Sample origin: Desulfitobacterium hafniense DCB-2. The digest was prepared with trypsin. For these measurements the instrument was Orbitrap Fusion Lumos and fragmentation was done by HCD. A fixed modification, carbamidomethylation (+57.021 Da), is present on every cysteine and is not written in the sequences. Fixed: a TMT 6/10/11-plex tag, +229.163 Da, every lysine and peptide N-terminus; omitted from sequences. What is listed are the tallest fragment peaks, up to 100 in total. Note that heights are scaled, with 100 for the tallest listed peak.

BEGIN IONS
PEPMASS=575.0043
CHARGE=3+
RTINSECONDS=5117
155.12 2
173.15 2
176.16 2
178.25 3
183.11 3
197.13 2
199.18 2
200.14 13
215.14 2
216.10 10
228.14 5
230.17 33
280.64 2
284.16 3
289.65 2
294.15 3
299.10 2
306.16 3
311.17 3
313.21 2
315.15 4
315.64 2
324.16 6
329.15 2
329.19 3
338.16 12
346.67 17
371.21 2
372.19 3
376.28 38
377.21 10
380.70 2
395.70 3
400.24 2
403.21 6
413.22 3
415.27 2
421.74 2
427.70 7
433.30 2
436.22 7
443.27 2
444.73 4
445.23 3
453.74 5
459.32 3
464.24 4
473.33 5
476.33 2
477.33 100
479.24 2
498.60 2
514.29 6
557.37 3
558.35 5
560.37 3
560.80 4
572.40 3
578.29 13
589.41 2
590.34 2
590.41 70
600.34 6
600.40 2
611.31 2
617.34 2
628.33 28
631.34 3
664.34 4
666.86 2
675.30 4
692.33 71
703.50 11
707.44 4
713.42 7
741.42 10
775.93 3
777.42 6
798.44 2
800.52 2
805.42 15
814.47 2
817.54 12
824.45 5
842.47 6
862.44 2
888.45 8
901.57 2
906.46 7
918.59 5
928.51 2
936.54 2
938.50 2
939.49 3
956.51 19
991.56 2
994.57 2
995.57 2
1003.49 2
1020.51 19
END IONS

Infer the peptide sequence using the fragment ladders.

Precursor (3+) at m/z 575.0043: neutral mass 1721.991 Da.

y-ion ladder, read starting at the C-terminus, from H2O plus a proton (19.018):
y1 376.28: +357.26 = K(+229.16)
y2 477.33: +101.05 = T
y3 590.41: +113.08 = L/I
y4 703.50: +113.09 = L/I
y5 817.54: +114.04 = N
y6 918.59: +101.05 = T
Last y ion to whole peptide (MH+): 804.41 = an open gap

The b series goes from the N-terminus, and its starting value is a proton (1.007):
b1 377.21: +376.20 = M(+15.99) with the terminal +229.16
b2 464.24: +87.03 = S
b3 578.29: +114.05 = N
b4 692.33: +114.04 = N
b5 805.42: +113.09 = L/I
b6 906.46: +101.04 = T
b7 1020.51: +114.05 = N

Assigned peptide M[+15.9949]SNNLTNIITK, theoretical mass 1721.975 Da. Telling L from I takes more than these masses.

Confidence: 99%
Fragment assignments: y1 (376.28), y2 (477.33), y3 (590.41), y4 (703.50), y5 (817.54), y6 (918.59), b1 (377.21), b2 (464.24), b3 (578.29), b4 (692.33), b5 (805.42), b6 (906.46), b7 (1020.51), y2-H2O (459.32), y3-H2O (572.40), y5-NH3 (800.52), y6-NH3 (901.57), b2-CH4SO (400.24), b3-CH4SO (514.29), b4-CH4SO (628.33), b4-NH3 (675.30), b5-CH4SO (741.42), b6-CH4SO (842.47), b6-H2O (888.45), b7-CH4SO (956.51), b7-NH3 (1003.49), a4 (664.34), a5 (777.42), LT-H2O internal (197.13), NL-CO internal (200.14), LT internal (215.14), TN internal (216.10), NL internal (228.14), NLT-H2O internal (311.17), NLT internal (329.19), cleaved tag (230.17)